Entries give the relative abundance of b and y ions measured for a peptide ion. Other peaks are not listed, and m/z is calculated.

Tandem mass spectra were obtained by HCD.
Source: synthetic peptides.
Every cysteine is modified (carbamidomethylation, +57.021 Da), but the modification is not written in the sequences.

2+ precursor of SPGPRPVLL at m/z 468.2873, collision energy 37
751.482 | 999 <y7>; 691.389 | 749 <b7>; 132.102 | 579 <y1>; 694.461 | 340 <y6>; 185.092 | 300 <b2>; 804.473 | 220 <b8>; 245.186 | 190 <y2>; 495.267 | 150 <b5>; 296.664 | 110 <b6 2+>; 242.114 | 90 <b3>
848.535 | 90 <y8>; 441.307 | 70 <y4>; 248.137 | 50 <b5 2+>; 346.198 | 50 <b7 2+>; 424.771 | 40 <y8 2+>

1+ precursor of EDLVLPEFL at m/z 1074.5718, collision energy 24
505.266 | 999 <y4>; 618.350 | 190 <y5>; 570.313 | 170 <b5>; 457.229 | 140 <b4>; 943.477 | 80 <b8>; 358.161 | 40 <b3>; 796.409 | 30 <b7>; 279.170 | 20 <y2>; 667.366 | 10 <b6>; 717.418 | 10 <y6>

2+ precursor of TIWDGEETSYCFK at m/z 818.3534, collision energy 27
1421.568 | 999 <y11>; 1235.489 | 839 <y10>; 1120.462 | 769 <y9>; 711.288 | 509 <y11 2+>; 215.139 | 480 <b2>; 934.398 | 440 <y7>; 805.355 | 370 <y6>; 704.307 | 290 <y5>; 454.212 | 240 <y3>; 617.275 | 140 <y4>
1063.440 | 140 <y8>; 294.181 | 110 <y2>; 401.218 | 80 <b3>; 147.113 | 60 <y1>; 516.245 | 60 <b4>; 573.267 | 30 <b5>; 767.830 | 20 <y12 2+>; 831.352 | 20 <b7>

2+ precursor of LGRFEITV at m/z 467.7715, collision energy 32
603.325 | 999 <b5>; 716.409 | 549 <b6>; 219.134 | 430 <y2>; 118.086 | 270 <y1>; 817.457 | 200 <b7>; 409.232 | 80 <b7 2+>; 327.214 | 60 <b3>; 302.166 | 50 <b5 2+>; 821.452 | 40 <y7>; 474.282 | 30 <b4>
171.113 | 10 <b2>; 358.708 | 10 <b6 2+>

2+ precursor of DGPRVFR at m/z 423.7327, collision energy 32
366.219 | 999 <y6 2+>; 175.119 | 120 <y1>; 421.256 | 90 <y3>; 322.187 | 50 <y2>; 672.346 | 20 <b6>; 337.708 | 10 <y5 2+>